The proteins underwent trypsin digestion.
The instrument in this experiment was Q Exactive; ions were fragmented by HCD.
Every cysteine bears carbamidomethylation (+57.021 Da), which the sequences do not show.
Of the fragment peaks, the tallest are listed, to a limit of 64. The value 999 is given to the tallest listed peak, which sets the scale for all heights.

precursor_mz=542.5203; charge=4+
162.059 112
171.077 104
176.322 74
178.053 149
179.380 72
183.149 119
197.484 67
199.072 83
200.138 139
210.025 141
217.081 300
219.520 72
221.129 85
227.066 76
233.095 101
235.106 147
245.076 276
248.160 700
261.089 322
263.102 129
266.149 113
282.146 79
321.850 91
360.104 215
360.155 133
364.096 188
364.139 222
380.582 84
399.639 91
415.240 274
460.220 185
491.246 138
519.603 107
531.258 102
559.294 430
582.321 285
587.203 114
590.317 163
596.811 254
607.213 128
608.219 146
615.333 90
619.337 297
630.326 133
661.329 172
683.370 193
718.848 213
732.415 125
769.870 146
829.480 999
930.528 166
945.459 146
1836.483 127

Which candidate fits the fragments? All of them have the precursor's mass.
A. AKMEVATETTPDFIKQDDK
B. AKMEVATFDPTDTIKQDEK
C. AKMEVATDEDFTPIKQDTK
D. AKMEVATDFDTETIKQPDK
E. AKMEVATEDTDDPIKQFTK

Answer: C
Matching b and y ions: 5 for A, 5 for B, 14 for C, 8 for D and 7 for E.

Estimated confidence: near certain, 99%
Peak identities: 248.160 (y2); 491.246 (y4); 619.337 (y5); 732.415 (y6); 829.480 (y7); 415.240 (y7²⁺); 930.528 (y8); 596.811 (y10²⁺); 661.329 (y11²⁺); 718.848 (y12²⁺); 200.138 (b2); 460.220 (b4); 559.294 (b5); 630.326 (b6); 199.072 (TD-H2O internal); 217.081 (TD internal); 227.066 (DE-H2O internal); 233.095 (ME-CO internal); 235.106 (DF-CO internal); 245.076 (DE internal); 261.089 (ME internal); 263.102 (DF internal); 360.104 (DED internal); 360.155 (MEV internal); 582.321 (PIKQD internal); 683.370 (PIKQDT internal)